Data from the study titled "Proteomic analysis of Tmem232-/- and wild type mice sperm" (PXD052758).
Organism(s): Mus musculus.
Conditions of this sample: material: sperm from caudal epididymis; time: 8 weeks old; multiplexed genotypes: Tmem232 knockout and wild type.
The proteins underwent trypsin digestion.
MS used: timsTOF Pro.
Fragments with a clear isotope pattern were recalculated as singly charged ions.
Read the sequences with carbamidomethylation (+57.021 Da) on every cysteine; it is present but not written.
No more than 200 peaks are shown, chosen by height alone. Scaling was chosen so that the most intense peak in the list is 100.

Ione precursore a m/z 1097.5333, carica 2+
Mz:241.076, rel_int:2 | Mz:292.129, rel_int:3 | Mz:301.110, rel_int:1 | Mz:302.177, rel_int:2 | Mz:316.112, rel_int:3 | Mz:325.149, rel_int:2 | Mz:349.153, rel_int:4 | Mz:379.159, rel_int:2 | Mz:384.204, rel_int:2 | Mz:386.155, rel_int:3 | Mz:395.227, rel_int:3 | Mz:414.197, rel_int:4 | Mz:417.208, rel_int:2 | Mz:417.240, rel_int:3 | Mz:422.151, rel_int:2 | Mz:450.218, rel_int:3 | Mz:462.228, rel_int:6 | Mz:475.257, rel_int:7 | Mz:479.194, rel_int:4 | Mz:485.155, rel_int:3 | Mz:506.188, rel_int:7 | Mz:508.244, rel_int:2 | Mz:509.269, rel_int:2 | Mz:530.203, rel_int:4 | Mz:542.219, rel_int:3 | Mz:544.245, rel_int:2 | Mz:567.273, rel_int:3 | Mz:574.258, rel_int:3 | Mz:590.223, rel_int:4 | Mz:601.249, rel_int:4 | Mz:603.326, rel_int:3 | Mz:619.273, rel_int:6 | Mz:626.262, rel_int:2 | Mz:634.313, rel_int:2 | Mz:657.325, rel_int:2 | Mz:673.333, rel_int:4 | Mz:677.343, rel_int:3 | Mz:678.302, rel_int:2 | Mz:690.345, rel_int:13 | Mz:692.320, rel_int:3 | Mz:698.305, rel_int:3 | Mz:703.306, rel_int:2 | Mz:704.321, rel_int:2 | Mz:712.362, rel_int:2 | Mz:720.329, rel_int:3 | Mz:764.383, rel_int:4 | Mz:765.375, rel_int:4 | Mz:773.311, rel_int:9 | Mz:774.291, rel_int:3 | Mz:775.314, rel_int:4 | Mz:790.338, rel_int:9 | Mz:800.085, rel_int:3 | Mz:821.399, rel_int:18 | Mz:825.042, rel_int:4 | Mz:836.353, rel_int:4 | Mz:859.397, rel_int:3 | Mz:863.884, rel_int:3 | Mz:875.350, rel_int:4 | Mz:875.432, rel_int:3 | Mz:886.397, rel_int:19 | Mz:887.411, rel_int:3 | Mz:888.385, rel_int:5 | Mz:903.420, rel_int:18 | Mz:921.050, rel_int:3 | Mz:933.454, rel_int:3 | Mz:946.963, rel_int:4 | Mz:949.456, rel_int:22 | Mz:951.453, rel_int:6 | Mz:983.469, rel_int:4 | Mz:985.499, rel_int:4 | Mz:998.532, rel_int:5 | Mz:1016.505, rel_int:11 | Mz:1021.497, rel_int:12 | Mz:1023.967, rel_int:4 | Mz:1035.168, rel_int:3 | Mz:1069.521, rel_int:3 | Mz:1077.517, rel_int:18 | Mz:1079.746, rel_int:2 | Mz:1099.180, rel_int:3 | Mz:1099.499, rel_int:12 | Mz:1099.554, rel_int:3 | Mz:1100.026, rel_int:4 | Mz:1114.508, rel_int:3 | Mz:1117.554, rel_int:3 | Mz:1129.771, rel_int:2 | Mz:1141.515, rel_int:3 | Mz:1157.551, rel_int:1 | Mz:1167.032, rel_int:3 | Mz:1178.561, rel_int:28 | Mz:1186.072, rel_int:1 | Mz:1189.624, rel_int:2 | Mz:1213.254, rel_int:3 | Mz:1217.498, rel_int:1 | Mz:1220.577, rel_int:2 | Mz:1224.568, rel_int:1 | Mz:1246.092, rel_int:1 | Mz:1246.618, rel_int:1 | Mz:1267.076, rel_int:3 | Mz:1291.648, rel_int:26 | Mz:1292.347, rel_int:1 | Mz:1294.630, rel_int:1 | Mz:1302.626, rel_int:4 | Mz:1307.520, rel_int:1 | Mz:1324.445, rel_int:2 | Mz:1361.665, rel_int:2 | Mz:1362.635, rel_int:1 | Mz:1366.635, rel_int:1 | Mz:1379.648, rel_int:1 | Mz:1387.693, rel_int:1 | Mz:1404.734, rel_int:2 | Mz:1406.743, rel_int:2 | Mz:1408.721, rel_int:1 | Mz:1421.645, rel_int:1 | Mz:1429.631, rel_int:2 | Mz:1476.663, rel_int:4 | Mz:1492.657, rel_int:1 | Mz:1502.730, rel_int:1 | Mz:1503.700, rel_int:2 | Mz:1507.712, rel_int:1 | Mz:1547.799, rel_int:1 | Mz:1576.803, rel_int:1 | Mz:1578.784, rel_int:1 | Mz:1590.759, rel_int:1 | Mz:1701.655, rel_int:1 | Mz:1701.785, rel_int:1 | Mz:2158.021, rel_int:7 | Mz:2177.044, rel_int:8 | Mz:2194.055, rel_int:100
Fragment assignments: 414.197 internal LEGN; 475.257 y4+; 603.326 y5+; 619.273 b6+; 673.333 y6-NH3+; 690.345 y6+; 773.311 b8-NH3+; 790.338 b8+; 821.399 y7+; 875.432 a9+; 886.397 b9-NH3+; 903.420 b9+; 949.456 y8+; 1016.505 b10+; 1077.517 y10+; 1099.554 b11-H2O+; 1117.554 b11+; 1157.551 b12-NH3+; 1178.561 y11+; 1291.648 y12+; 1387.693 y13-NH3+; 1404.734 y13+; 1701.785 b17-H2O+; 2194.055 precursor+
ID: GGDFLEGNIITGAQMSQVNSR
Probability correct: 0.98
Mods: none; Formula: C91H148N28O33S; Explained intensity: 52%; Backbone bonds with an ion: 10 of 20; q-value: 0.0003; Neutral mass: 2193.052 Da